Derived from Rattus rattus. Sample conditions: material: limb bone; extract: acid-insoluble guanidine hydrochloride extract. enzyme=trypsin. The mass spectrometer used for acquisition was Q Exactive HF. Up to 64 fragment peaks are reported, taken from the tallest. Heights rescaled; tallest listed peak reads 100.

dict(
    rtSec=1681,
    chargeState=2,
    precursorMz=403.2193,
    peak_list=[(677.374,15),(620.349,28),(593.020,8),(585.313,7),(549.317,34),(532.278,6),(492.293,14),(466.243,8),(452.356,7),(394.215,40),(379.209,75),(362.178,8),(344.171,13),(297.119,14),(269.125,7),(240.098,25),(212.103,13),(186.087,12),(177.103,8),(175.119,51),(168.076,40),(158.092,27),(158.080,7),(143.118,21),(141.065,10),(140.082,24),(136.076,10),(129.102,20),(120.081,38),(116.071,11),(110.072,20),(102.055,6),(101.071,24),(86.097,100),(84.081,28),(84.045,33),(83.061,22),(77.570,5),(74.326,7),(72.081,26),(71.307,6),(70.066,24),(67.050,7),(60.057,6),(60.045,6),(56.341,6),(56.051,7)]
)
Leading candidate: QGAGLGFR (prob. 99%)
Modified residues: none
Calculated monoisotopic mass: 804.4242 Da
Precursor error: -0.2 ppm
Backbone bonds with an ion: 6 of 7
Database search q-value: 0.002
Specificity: one end was not made by the enzyme
Annotation: immonium L/I at 86.097; y_3 at 379.209; y_1 at 175.119; b_2-H2O at 168.076; prec-H2O²⁺ at 394.215; immonium F at 120.081; y_5 at 549.317; immonium Q-NH3 at 84.045; y_6 at 620.349; a_2 at 158.092; b_3-NH3 at 240.098; a_1 at 101.071; y_7 at 677.374; b_4-NH3 at 297.119; y_4 at 492.293; b_2 at 186.087; y_3-NH3 at 362.178; b_6-H2O at 466.243